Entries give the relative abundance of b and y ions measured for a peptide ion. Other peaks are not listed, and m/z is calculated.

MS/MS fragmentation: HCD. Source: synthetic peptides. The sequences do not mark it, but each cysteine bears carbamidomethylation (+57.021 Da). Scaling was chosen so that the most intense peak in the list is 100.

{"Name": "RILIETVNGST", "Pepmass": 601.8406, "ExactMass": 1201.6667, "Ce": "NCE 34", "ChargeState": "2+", "peaks": [[120.066, 56, "y(1)"], [207.098, 26, "y(2)"], [264.119, 2, "y(3)"], [270.192, 7, "b(2)"], [313.205, 5, "b(5) 2+"], [363.729, 9, "b(6) 2+"], [378.162, 9, "y(4)"], [383.277, 28, "b(3)"], [496.361, 54, "b(4)"], [498.795, 43, "b(9) 2+"], [625.403, 78, "b(5)"], [726.451, 100, "b(6)"], [825.519, 84, "b(7)"], [939.562, 50, "b(8)"], [996.584, 49, "b(9)"], [1083.616, 12, "b(10)"]]}

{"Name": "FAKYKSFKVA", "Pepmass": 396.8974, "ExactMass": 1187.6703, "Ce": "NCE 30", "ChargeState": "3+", "peaks": [[189.123, 54, "y(2)"], [219.113, 29, "b(2)"], [317.218, 32, "y(3)"], [363.203, 60, "b(6) 2+"], [464.287, 17, "y(4)"], [485.790, 59, "y(8) 2+"], [500.784, 32, "b(8) 2+"], [510.271, 24, "b(4)"], [521.308, 100, "y(9) 2+"], [550.319, 18, "b(9) 2+"], [551.319, 33, "y(5)"], [679.414, 22, "y(6)"], [725.398, 16, "b(6)"], [842.477, 52, "y(7)"]]}

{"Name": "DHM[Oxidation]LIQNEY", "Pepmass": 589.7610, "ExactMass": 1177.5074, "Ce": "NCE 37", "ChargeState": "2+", "peaks": [[182.081, 34, "y(1)"], [253.093, 47, "b(2)"], [313.652, 1, "b(5) 2+"], [400.129, 93, "b(3)"], [513.213, 100, "b(4)"], [626.297, 35, "b(5)"], [754.355, 10, "b(6)"], [868.398, 4, "b(7)"]]}

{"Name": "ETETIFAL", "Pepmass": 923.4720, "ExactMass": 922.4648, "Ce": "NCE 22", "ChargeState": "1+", "peaks": [[350.207, 24, "y(3)"], [461.188, 31, "b(4)"], [574.272, 93, "b(5)"], [721.340, 100, "b(6)"], [792.377, 93, "b(7)"]]}

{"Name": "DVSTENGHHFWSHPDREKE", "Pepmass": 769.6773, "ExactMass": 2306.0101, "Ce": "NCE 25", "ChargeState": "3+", "peaks": [[148.060, 5, "y(1)"], [215.103, 45, "b(2)"], [276.155, 5, "y(2)"], [302.135, 11, "b(3)"], [387.193, 5, "y(6) 2+"], [403.182, 3, "b(4)"], [455.723, 7, "y(7) 2+"], [499.239, 4, "y(8) 2+"], [532.225, 2, "b(5)"], [561.299, 8, "y(4)"], [562.741, 3, "b(10) 2+"], [592.278, 13, "y(9) 2+"], [655.781, 5, "b(11) 2+"], [665.812, 9, "y(10) 2+"], [699.297, 18, "b(12) 2+"], [703.289, 2, "b(7)"], [734.342, 18, "y(11) 2+"], [767.827, 18, "b(13) 2+"], [773.379, 52, "y(6)"], [802.871, 9, "y(12) 2+"], [831.382, 21, "y(13) 2+"], [840.348, 5, "b(8)"], [873.866, 4, "b(15) 2+"], [888.404, 33, "y(14) 2+"], [910.438, 7, "y(7)"], [952.925, 27, "y(15) 2+"], [977.407, 5, "b(9)"], [997.470, 9, "y(8)"], [1003.449, 26, "y(16) 2+"], [1046.965, 100, "y(17) 2+"], [1183.549, 4, "y(9)"]]}

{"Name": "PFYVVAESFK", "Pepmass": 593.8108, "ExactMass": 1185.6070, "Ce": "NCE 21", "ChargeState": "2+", "peaks": [[147.113, 3, "y(1)"], [245.128, 80, "b(2)"], [294.181, 2, "y(2)"], [381.213, 8, "y(3)"], [408.192, 39, "b(3)"], [471.750, 1, "y(8) 2+"], [507.260, 25, "b(4)"], [510.256, 8, "y(4)"], [545.284, 2, "y(9) 2+"], [581.293, 28, "y(5)"], [606.329, 15, "b(5)"], [677.366, 5, "b(6)"], [680.361, 43, "y(6)"], [779.430, 37, "y(7)"], [806.408, 4, "b(7)"], [893.440, 2, "b(8)"], [942.493, 100, "y(8)"], [1089.562, 19, "y(9)"]]}

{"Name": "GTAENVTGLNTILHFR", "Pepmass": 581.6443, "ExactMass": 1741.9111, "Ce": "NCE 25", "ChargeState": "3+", "peaks": [[159.076, 22, "b(2)"], [175.119, 15, "y(1)"], [322.187, 9, "y(2)"], [359.156, 8, "b(4)"], [393.735, 6, "y(6) 2+"], [459.246, 14, "y(3)"], [473.199, 5, "b(5)"], [535.809, 18, "y(9) 2+"], [572.267, 8, "b(6)"], [572.330, 26, "y(4)"], [586.333, 100, "y(10) 2+"], [635.867, 32, "y(11) 2+"], [685.414, 8, "y(5)"], [692.888, 38, "y(12) 2+"], [757.410, 26, "y(13) 2+"], [786.462, 7, "y(6)"], [792.928, 23, "y(14) 2+"], [900.505, 6, "y(7)"], [1070.611, 5, "y(9)"]]}

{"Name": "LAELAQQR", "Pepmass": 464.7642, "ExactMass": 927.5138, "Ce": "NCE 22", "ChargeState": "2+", "peaks": [[175.119, 8, "y(1)"], [185.128, 100, "b(2)"], [251.640, 4, "y(4) 2+"], [303.178, 19, "y(2)"], [308.182, 3, "y(5) 2+"], [314.171, 65, "b(3)"], [372.704, 27, "y(6) 2+"], [408.222, 12, "y(7) 2+"], [427.255, 19, "b(4)"], [431.236, 38, "y(3)"], [498.292, 8, "b(5)"], [502.273, 88, "y(4)"], [615.357, 60, "y(5)"], [626.351, 2, "b(6)"], [744.400, 92, "y(6)"], [754.409, 1, "b(7)"], [815.437, 29, "y(7)"]]}

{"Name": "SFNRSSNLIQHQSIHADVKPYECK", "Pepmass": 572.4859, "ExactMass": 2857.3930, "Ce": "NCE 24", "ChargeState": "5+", "peaks": [[307.143, 20, "y(2)"], [348.655, 40, "y(5) 2+"], [453.725, 60, "b(8) 2+"], [462.236, 40, "y(7) 2+"], [555.268, 60, "y(9) 2+"], [571.279, 100, "y(14) 3+"], [613.965, 80, "y(15) 3+"], [623.798, 20, "y(10) 2+"], [645.986, 60, "b(17) 3+"], [651.660, 80, "y(16) 3+"], [679.316, 20, "b(6)"], [689.354, 40, "y(17) 3+"], [696.302, 60, "y(5)"], [793.359, 40, "b(7)"], [906.443, 60, "b(8)"]]}

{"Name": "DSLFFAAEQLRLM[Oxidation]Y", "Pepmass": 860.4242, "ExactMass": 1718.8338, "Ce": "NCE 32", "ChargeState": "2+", "peaks": [[182.081, 17, "y(1)"], [203.066, 18, "b(2)"], [316.150, 80, "b(3)"], [329.117, 20, "y(2)"], [442.201, 11, "y(3)"], [463.219, 38, "b(4)"], [598.302, 51, "y(4)"], [610.287, 10, "b(5)"], [681.324, 11, "b(6)"], [711.386, 37, "y(5)"], [752.361, 6, "b(7)"], [839.444, 36, "y(6)"], [881.404, 5, "b(8)"], [968.487, 54, "y(7)"], [1039.524, 89, "y(8)"], [1110.561, 100, "y(9)"], [1122.547, 4, "b(10)"], [1257.630, 85, "y(10)"], [1278.648, 23, "b(11)"], [1391.732, 10, "b(12)"], [1404.698, 21, "y(11)"]]}